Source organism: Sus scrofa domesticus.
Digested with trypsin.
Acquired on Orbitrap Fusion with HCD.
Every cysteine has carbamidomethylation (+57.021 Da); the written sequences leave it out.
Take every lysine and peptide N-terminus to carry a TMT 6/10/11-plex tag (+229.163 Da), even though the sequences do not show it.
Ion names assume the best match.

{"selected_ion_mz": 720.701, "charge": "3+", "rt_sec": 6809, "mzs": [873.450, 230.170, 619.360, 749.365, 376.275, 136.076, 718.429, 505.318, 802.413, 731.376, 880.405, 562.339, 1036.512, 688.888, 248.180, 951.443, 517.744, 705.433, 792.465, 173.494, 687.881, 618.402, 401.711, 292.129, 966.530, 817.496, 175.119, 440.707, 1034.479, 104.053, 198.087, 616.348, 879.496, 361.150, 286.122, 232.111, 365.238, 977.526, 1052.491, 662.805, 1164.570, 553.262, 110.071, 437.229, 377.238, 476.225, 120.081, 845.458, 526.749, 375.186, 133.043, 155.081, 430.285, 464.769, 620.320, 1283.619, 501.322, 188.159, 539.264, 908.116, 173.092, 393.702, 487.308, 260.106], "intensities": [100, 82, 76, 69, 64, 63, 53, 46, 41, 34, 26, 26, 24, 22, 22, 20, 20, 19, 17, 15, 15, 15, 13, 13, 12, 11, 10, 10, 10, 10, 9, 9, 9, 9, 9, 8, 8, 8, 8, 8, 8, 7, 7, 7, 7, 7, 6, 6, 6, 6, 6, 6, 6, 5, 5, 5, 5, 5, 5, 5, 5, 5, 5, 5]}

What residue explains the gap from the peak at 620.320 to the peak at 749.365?
The difference is 129.045, which corresponds to glutamate (E), residue mass 129.043.

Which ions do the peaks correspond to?
ion	m/z
y1 +K	376.275
y2 +E	505.318
y3 +L	618.402
y4 +S	705.433
y5 +S	792.465
y6 +S	879.496
y7 +S	966.530
b1 +F	377.238
b3 +EN	620.320
b4 +E	749.365
b5 +M	880.405
b6 +A	951.443
b7 +T	1052.491
y2-H2O	487.308
b7-H2O	1034.479
int(SSSL)	375.186
imm(M)	104.053
imm(F)	120.081
intact tag	230.170

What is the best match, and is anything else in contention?
FENEMATAASSSSLEK
Match confidence: 99%
Also possible: n/a

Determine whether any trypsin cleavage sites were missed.
It has none.

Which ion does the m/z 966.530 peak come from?
That's y7 at m/z 966.530, in other words the last 7 residues (SSSSLEK), charge 1+.

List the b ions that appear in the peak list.
b1, b3, b4, b5, b6 and b7.

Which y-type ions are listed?
y1, y2, y3, y4, y5, y6 and y7.